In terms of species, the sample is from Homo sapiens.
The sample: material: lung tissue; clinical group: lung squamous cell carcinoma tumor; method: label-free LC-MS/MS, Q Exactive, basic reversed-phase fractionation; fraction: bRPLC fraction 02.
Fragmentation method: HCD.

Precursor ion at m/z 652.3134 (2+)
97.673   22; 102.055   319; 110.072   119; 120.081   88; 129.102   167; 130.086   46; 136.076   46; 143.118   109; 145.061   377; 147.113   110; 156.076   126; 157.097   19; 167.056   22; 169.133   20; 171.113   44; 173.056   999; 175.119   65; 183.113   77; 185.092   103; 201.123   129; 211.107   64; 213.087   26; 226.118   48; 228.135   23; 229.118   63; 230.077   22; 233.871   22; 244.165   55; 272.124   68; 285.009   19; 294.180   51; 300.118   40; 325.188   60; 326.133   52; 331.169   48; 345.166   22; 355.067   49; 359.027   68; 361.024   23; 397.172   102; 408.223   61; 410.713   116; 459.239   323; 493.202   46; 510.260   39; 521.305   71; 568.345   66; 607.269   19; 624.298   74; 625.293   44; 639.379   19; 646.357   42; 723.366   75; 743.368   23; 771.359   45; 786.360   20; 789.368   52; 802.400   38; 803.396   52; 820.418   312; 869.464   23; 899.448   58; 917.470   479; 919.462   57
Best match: (+43.01)-EVDPPSDLNFK
Confidence in the match: very high, 99%
Chemical formula: C57H86N14O21
Monoisotopic mass: 1302.6092 Da
Explained intensity: 71%
Protein: Collagen alpha-1(XII) chain (COL12A1, Q99715)
Residues: 24-34
Assignments:
102.055	Imm-E
120.081	Imm-F
129.102	y1-H2O
130.086	y1-NH3
145.061	a1
147.113	y1
157.097	int(PS-CO)
173.056	b1
185.092	int(PS)
201.123	int(DL-CO)
213.087	int(DP)
228.135	int(LN)
229.118	int(DL)
272.124	b2
294.180	y2
300.118	int(PSD)
397.172	int(DPPS)
408.223	y3
410.713	y7 2+
459.239	y8 2+
521.305	y4
624.298	int(PPSDLN)
723.366	y6
802.400	y7-H2O
803.396	y7-NH3
820.418	y7
917.470	y8